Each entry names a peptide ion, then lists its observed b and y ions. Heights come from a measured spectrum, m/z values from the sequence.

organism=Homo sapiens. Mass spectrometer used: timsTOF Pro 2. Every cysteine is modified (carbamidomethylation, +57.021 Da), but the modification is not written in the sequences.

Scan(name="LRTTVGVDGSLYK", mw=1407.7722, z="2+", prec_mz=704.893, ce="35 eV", mzs=[310.18, 423.26, 567.31, 571.36, 682.34, 727.45, 842.47, 899.49, 937.50, 986.53, 1099.61, 1262.67], intensities=[75, 16, 79, 47, 53, 82, 66, 49, 100, 43, 35, 18], ion=["y2", "y3", "y5", "b5", "y6", "b7", "b8", "b9", "y9", "b10", "b11", "b12"])

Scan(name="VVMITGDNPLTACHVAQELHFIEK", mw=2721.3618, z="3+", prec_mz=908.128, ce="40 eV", mzs=[199.14, 330.18, 443.27, 536.31, 544.32, 601.34, 673.37, 716.36, 755.88, 830.41, 898.46, 946.99, 1004.01, 1090.03, 1114.59, 1140.56, 1141.59, 1197.10, 1262.62, 1288.64, 1312.15, 1350.72, 1510.75, 1581.78], intensities=[63, 95, 52, 12, 13, 34, 24, 13, 68, 30, 29, 54, 52, 12, 48, 100, 28, 16, 54, 12, 13, 24, 37, 28], ion=["b2", "b3", "b4", "y4", "b5", "b6", "y5", "b7", "y12^2", "b8", "y15^2", "y16^2", "y17^2", "y19^2", "y9", "y20^2", "b11", "y21^2", "y22^2", "b23^2", "y23^2", "y11", "y12", "y13"])

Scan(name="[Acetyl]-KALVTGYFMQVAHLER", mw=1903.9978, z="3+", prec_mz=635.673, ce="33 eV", mzs=[362.71, 417.25, 492.26, 554.30, 565.79, 625.34, 647.32, 675.83, 724.41, 726.36, 775.89, 852.47, 983.51, 1130.58, 1350.66], intensities=[29, 45, 30, 89, 13, 100, 32, 63, 74, 14, 34, 28, 67, 78, 16], ion=["y6^2", "y3", "y8^2", "y4", "y9^2", "y5", "y10^2", "y11^2", "y6", "y12^2", "y13^2", "y7", "y8", "y9", "y11"])

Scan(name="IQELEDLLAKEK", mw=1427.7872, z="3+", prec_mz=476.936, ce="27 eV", mzs=[242.15, 276.16, 294.69, 371.19, 404.25, 473.27, 475.29, 529.81, 588.37, 594.33, 701.46, 728.35, 816.48, 841.43, 945.53, 1058.61, 1187.65], intensities=[49, 36, 25, 41, 63, 83, 20, 22, 100, 47, 35, 10, 41, 36, 58, 39, 10], ion=["b2", "y2", "y5^2", "b3", "y3", "y8^2", "y4", "y9^2", "y5", "y10^2", "y6", "b6", "y7", "b7", "y8", "y9", "y10"])

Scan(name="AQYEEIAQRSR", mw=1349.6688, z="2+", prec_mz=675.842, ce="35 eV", mzs=[363.17, 492.21, 546.31, 859.47, 988.52, 1151.58], intensities=[52, 100, 67, 25, 83, 21], ion=["b3", "b4", "y4", "y7", "y8", "y9"])

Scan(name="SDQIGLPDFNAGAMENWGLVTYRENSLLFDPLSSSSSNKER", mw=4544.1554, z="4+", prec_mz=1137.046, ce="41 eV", mzs=[331.12, 404.20, 444.21, 501.23, 596.30, 614.31, 711.37, 826.39, 973.46, 1158.54, 1165.07, 1191.60, 1215.60, 1350.19, 1433.66, 1490.20], intensities=[52, 49, 57, 97, 46, 100, 18, 20, 40, 9, 11, 18, 33, 40, 35, 10], ion=["b3", "y7^2", "b4", "b5", "y11^2", "b6", "b7", "b8", "b9", "b11", "y20^2", "y11", "y21^2", "y24^2", "b26^2", "b27^2"])

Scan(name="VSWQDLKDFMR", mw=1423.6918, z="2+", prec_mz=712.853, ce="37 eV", mzs=[306.16, 373.19, 453.23, 501.25, 568.25, 616.27, 696.35, 729.36, 809.43, 924.46, 972.48, 1052.52, 1119.55, 1238.60, 1325.63], intensities=[26, 20, 100, 20, 51, 17, 31, 10, 40, 27, 23, 31, 5, 22, 33], ion=["y2", "b3", "y3", "b4", "y4", "b5", "y5", "b6", "y6", "y7", "b8", "y8", "b9", "y9", "y10"])

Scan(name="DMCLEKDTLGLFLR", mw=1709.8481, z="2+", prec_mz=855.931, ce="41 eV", mzs=[247.07, 288.20, 407.11, 435.27, 520.19, 548.36, 605.38, 649.23, 718.46, 819.51, 892.35, 934.54, 993.40, 1062.63, 1106.49, 1191.67, 1304.76, 1423.66, 1464.79], intensities=[50, 27, 100, 33, 36, 60, 88, 22, 61, 22, 24, 61, 24, 92, 29, 29, 80, 14, 37], ion=["b2", "y2", "b3", "y3", "b4", "y4", "y5", "b5", "y6", "y7", "b7", "y8", "b8", "y9", "b9", "y10", "y11", "b12", "y12"])